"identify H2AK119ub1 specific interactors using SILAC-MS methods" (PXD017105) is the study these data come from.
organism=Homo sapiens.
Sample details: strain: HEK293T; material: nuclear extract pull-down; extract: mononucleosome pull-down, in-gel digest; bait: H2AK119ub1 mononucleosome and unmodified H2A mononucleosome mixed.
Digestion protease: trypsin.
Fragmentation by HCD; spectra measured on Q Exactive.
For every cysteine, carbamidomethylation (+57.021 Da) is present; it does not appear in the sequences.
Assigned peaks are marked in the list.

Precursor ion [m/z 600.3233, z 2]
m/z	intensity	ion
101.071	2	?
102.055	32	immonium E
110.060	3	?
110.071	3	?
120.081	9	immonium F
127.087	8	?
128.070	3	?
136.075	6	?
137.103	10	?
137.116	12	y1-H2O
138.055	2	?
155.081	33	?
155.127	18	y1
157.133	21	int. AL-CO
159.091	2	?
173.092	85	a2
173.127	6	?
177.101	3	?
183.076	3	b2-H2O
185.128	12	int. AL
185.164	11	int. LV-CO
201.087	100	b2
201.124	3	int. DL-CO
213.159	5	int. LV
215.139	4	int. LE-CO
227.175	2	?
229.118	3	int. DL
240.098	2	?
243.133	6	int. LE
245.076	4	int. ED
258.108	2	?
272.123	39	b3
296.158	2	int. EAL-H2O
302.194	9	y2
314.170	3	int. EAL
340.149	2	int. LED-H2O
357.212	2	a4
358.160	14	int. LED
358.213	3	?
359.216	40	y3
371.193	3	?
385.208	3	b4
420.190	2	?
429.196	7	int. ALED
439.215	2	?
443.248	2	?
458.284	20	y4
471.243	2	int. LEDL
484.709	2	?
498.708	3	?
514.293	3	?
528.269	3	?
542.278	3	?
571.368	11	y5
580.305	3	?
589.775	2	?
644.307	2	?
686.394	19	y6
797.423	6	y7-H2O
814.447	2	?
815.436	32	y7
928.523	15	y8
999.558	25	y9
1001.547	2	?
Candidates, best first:
  AEALEDLVGFK[Label:13C(6)15N(2)] (firm)
Molecular formula: C48[13C]6H86N10[15N]2O18
Calculated mass: 1198.6325 Da
Mass error: -0.4 ppm
Intensity explained: 82%
Backbone bonds with an ion: 9 of 10
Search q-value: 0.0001
Neutral mass: 1198.632 Da